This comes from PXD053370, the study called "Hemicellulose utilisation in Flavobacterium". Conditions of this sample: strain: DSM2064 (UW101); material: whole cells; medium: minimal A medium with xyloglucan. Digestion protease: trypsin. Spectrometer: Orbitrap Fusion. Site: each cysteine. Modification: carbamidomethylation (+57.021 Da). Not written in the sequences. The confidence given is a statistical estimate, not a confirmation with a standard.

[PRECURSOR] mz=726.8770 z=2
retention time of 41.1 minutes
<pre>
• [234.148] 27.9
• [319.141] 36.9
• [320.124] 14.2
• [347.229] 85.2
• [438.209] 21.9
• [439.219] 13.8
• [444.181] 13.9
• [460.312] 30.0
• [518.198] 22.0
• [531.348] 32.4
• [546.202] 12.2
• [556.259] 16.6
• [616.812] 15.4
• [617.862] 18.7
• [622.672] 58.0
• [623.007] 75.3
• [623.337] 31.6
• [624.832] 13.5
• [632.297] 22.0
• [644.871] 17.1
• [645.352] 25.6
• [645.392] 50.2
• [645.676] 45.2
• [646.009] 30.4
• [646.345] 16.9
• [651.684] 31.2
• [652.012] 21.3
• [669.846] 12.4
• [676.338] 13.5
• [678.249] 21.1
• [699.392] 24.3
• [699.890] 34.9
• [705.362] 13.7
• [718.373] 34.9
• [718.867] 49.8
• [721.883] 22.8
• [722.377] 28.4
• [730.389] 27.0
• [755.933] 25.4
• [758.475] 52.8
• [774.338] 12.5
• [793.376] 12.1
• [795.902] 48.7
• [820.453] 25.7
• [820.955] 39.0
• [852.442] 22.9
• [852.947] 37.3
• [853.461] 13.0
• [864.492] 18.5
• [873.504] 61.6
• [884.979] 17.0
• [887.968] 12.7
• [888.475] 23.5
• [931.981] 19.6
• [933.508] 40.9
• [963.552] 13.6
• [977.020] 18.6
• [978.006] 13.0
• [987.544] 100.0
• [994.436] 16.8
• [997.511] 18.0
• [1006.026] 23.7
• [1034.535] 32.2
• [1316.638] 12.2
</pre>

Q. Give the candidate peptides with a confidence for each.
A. FGNFNDLNAILSK
Reliability: 0.99
Alternative assignments: -

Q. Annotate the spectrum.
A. 234.148 y2, 319.141 b3, 347.229 y3, 460.312 y4, 531.348 y5, 624.832 y11++, 645.392 y6, 678.249 b6-NH3, 758.475 y7, 873.504 y8, 987.544 y9

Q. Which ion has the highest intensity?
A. Identity of m/z 987.544: y9 - the last 9 residues (NDLNAILSK), charge 1+.